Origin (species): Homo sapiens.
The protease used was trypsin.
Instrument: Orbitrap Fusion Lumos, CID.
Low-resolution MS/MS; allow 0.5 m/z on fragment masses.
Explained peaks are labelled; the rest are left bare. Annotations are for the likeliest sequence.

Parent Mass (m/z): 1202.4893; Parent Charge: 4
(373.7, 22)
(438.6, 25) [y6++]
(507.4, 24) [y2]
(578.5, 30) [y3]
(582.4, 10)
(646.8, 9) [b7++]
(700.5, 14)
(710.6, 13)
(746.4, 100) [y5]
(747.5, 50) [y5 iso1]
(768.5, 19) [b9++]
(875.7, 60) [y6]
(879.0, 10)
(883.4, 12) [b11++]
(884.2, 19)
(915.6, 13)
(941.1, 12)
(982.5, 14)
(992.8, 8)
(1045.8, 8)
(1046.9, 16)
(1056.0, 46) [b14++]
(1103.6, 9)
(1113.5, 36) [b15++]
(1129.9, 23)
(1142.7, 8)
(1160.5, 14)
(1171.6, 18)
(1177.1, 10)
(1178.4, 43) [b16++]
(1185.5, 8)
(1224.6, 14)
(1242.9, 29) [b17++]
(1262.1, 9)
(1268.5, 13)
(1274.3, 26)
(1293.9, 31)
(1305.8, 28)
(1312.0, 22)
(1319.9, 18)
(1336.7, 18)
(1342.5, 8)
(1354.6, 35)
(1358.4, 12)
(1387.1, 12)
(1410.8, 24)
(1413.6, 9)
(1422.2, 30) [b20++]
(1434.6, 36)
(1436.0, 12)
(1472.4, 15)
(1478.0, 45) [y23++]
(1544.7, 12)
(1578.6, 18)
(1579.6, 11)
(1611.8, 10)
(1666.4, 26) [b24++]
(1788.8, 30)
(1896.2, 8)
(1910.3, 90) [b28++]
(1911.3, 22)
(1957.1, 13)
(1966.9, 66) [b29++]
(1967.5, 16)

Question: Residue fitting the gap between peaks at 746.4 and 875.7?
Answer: Subtraction gives 129.3, which matches the residue mass of glutamate (E) (129.0).

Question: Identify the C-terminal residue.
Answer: Lysine, written K.

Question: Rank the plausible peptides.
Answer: (+229.16)-K(+229.16)EDSDEEEDDDSEEDEEDDEDEDEDEDEIEPAAMK(+229.16) (prob. 99%)

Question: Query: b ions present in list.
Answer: b7, b9, b11, b14, b15, b16, b17, b20, b24, b28 and b29.

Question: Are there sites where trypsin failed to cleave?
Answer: Count: 1. Location: after K1.

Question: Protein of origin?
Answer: Nucleolin (NCL, P19338), residues 142 to 176.

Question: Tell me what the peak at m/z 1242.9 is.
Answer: m/z 1242.9 is assigned as b17++, that is, the first 17 residues (KEDSDEEEDDDSEEDEE), charge 2+.